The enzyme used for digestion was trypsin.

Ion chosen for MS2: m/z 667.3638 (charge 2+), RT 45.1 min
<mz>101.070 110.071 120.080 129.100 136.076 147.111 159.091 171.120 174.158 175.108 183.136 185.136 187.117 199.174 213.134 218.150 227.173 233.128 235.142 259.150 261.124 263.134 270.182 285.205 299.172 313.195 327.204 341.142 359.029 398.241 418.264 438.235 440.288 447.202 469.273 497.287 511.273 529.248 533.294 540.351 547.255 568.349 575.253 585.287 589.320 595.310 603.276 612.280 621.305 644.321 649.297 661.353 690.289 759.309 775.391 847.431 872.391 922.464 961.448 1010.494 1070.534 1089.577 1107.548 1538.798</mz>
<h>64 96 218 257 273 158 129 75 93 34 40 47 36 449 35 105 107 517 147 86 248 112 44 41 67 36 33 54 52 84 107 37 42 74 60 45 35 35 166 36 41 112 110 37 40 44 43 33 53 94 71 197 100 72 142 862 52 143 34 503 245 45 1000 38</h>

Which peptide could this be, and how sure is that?
LLPYWQDSIAK
Match probability: 99%

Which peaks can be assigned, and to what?
1107.548 y9, 847.431 y7, 233.128 int PY-CO, 1010.494 y8, 136.076 immonium Y, 261.124 int PY, 661.353 y6, 533.294 y5, 147.111 y1, 159.091 immonium W, 227.173 b2, 418.264 y4, 218.150 y2, 690.289 int PYWQD, 644.321 y6-NH3, 447.202 int PYW, 101.070 immonium Q